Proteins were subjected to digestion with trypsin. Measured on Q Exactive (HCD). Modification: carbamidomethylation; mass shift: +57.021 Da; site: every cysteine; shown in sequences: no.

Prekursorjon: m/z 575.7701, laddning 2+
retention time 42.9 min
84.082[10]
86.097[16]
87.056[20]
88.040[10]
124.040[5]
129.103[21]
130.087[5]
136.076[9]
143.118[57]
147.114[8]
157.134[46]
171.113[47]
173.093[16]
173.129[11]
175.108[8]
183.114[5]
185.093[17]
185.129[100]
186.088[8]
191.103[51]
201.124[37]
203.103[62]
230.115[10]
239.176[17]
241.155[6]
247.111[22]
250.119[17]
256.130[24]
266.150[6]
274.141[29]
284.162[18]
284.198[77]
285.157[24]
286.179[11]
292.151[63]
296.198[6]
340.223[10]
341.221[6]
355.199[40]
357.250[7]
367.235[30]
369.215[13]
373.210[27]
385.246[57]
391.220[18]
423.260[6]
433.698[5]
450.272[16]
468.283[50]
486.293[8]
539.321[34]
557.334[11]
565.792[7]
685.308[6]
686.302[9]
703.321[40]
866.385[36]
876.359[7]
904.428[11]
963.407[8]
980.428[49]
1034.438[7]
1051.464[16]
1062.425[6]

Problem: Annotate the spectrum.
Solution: y2 +PM (247.111); y6 (703.321); y7 +Y (866.385); y7 2+ (433.698); y8 +N (980.428); y9 +A (1051.464); b2 +VA (171.113); b3 +N (285.157); b8 (904.428); y6-H2O (685.308); y8-NH3 (963.407); y9-NH3 (1034.438); a2 (143.118); imm N (87.056); imm D (88.040); imm Y (136.076)

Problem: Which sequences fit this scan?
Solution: VANYQRDGPM (near certain, 99%)

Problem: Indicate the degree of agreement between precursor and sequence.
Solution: The deviation from the calculated m/z of 575.7691 is +1.7 ppm.

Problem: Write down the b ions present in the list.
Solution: b2, b3 and b8.